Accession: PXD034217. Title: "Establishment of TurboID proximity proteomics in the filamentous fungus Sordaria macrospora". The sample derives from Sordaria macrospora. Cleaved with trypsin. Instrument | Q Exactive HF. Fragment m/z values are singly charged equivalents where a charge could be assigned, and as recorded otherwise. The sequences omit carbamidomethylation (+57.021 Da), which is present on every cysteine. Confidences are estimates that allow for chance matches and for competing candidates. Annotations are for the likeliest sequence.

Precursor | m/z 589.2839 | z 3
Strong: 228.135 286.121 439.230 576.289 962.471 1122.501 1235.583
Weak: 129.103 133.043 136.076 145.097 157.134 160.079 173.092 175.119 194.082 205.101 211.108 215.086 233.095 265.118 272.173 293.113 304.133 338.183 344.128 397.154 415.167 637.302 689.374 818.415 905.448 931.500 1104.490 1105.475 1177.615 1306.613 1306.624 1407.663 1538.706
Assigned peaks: 175.119 is y1 +R; 338.183 is y2 +Y; 439.230 is y3 +T; 576.289 is y4 +H; 689.374 is y5 +L; 818.415 is y6 +E; 905.448 is y7 +S; 962.471 is y8 +G; 1122.501 is y9 +C; 1235.583 is y10 +L; 1306.624 is y11 +A; 1407.663 is y12 +T; 1538.706 is y13 +M; 228.135 is b2 +VQ; 1104.490 is y9-18; 1105.475 is y9-17; 211.108 is b2-17; 145.097 is int(TA-28); 173.092 is int(TA); 205.101 is int(MT-28); 215.086 is int(MT-18); 233.095 is int(MT); 265.118 is int(TY); 286.121 is int(MTA-18); 304.133 is int(MTA); 133.043 is imm(C(cam)); 136.076 is imm(Y)
Top hit: VQMTALCGSELHTYR
Reliability: 99%
Modifications: only the fixed ones; Monoisotopic mass: 1764.8287 Da; Precursor mass error: +0.6 ppm; Share of listed intensity explained: 85%; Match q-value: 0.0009; Organism: Sordaria macrospora; Measured neutral mass: 1764.830 Da